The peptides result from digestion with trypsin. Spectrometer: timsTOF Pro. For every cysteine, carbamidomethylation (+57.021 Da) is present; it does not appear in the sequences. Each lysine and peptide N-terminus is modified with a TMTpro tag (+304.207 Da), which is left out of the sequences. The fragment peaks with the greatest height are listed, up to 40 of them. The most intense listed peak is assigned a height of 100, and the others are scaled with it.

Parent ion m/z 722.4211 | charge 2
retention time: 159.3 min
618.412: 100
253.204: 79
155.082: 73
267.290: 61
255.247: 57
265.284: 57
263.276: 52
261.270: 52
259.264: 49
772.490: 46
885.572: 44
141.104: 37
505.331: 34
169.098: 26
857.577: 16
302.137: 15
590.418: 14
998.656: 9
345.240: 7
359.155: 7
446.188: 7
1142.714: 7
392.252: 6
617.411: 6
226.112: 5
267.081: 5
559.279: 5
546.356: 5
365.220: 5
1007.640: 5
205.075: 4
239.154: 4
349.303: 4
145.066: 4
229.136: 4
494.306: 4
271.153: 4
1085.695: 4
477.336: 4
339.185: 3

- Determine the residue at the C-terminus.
  D, aspartate.

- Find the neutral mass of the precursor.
  M = (m/z − 1.00728) × 2 = 1442.828 Da.

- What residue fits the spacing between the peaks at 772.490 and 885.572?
  The distance between the peaks is 113.082, which fits the residue mass of leucine or isoleucine (L/I), 113.084.

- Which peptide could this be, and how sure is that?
  SLLPGLLSGPAD - 99%

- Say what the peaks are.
  y3	302.14
y4	359.16
b1	392.25
y5	446.19
a2	477.34
b2	505.33
y6	559.28
a3	590.42
b3	618.41
b5	772.49
a6	857.58
b6	885.57
b7	998.66
b8	1085.70
b9	1142.71

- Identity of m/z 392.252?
  Ion b1 is the peak at m/z 392.252: the first residue (S), charge 1+.

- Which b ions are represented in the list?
  b1, b2, b3, b5, b6, b7, b8 and b9.